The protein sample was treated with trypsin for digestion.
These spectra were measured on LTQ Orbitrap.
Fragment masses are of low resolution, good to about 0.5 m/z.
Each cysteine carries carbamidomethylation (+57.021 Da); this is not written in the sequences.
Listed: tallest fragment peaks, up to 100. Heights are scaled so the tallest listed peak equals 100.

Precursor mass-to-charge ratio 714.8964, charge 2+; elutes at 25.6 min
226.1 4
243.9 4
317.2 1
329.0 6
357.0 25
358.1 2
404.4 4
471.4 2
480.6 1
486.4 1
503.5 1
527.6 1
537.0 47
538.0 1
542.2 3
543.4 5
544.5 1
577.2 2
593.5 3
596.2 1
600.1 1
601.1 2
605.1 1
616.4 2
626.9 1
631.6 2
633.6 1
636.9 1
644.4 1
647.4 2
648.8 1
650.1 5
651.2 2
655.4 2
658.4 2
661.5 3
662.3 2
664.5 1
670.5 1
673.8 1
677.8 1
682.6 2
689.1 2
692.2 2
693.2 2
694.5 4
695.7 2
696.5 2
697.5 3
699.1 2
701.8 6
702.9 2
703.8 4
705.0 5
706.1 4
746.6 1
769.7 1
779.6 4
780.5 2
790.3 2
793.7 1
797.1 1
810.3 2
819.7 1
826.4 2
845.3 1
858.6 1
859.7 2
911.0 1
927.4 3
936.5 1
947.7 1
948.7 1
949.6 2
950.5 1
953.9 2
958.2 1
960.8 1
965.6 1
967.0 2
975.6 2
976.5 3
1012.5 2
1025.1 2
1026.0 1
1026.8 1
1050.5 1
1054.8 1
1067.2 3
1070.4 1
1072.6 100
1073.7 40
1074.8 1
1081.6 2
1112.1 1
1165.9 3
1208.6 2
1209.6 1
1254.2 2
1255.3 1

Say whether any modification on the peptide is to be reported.
Yes, acetylation on the N-terminus.

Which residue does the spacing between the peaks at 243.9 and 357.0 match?
Subtraction gives 113.1, which matches the residue mass of leucine or isoleucine (L/I) (113.1).

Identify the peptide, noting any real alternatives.
[Acetyl]-SNLPPVYIVSAAR (confidence 0.99)

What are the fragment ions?
y9 (975.6), y10 (1072.6), y10²⁺ (537.0), y11²⁺ (593.5), b2 (243.9), b3 (357.0), b2-H2O (226.1), a3 (329.0), b3 13C (358.1), y10 13C (1073.7)

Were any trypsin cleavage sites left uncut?
There are none.

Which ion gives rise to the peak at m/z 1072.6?
m/z 1072.6 is assigned as y10, that is, the last 10 residues (PPVYIVSAAR), charge 1+.

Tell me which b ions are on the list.
b2 and b3.

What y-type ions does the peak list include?
y9, y10 and y11.